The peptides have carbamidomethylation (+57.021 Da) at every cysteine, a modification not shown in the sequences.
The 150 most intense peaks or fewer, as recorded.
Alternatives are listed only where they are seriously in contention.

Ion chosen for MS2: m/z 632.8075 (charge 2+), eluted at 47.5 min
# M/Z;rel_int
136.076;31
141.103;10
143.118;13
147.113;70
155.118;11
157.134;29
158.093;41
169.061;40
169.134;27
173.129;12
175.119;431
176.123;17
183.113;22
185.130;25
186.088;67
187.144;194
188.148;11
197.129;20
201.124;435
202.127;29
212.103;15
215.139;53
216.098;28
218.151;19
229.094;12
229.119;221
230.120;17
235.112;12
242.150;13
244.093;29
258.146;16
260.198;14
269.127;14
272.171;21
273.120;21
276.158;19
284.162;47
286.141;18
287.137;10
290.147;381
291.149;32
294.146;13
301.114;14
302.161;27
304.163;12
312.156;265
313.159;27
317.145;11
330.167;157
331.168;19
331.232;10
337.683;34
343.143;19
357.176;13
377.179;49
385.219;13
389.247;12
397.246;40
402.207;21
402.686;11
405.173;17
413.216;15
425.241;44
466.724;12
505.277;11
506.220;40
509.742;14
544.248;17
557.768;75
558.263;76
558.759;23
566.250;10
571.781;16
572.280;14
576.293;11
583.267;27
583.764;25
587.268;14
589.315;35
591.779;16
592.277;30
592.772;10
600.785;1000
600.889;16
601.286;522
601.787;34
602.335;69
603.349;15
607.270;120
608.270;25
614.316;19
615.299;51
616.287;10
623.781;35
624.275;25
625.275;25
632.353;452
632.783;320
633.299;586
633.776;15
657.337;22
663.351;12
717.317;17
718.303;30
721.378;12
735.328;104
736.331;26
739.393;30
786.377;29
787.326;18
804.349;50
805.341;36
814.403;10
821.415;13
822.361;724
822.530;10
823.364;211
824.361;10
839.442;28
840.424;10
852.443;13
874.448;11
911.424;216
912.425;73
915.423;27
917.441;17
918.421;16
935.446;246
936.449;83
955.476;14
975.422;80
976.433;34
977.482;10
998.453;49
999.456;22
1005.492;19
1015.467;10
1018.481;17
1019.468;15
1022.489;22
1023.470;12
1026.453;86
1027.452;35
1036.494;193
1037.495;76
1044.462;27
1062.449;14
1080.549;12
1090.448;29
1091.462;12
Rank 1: DLTISQTESDR [firm]
Mods: none; Formula: C50H85N15O23; Calculated mass: 1263.5943 Da; Error: +4.9 ppm; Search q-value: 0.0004; Precursor neutral mass: 1263.600 Da; Order not shown by the fragments: D1-L2
Matched peaks: {"158.093": "y1-NH3", "175.119": "y1", "176.123": "y1+i", "187.144": "internal LT-CO", "188.148": "internal LT-CO+i", "197.129": "internal LT-H2O", "201.124": "a2", "202.127": "a2+i", "215.139": "internal LT", "216.098": "internal SQ", "229.119": "b2", "230.120": "b2+i", "273.120": "y2-NH3", "290.147": "y2", "291.149": "y2+i", "312.156": "b3-H2O", "313.159": "b3-H2O+i", "317.145": "internal SQT", "330.167": "b3", "331.168": "b3+i", "377.179": "y3", "425.241": "b4-H2O", "506.220": "y4", "509.742": "y9-H2O^2", "607.270": "y5", "608.270": "y5+i", "717.317": "y6-H2O", "718.303": "y6-NH3", "735.328": "y6", "736.331": "y6+i", "804.349": "y7-H2O", "805.341": "y7-NH3", "822.361": "y7", "823.364": "y7+i", "824.361": "y7+2i", "917.441": "y8-H2O", "918.421": "y8-NH3", "935.446": "y8", "936.449": "y8+i", "1018.481": "y9-H2O", "1019.468": "y9-NH3", "1036.494": "y9", "1037.495": "y9+i"}
Likely also present: LANNIHPNMIK, charge 2, m/z 632.85; its peaks: y1 147.113, b2 185.130, y2 260.198, b4 413.216, y5 602.335, y6 739.393, b9 1005.492

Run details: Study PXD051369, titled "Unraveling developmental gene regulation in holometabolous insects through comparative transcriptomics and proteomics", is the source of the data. The sample material stems from Bombyx mori. Conditions of this sample: material: whole animal; time: pupa, day 3 post-pupation; stage: pupa. Proteins were proteolysed with trypsin. MS/MS on Orbitrap Exploris 480, fragmentation by HCD.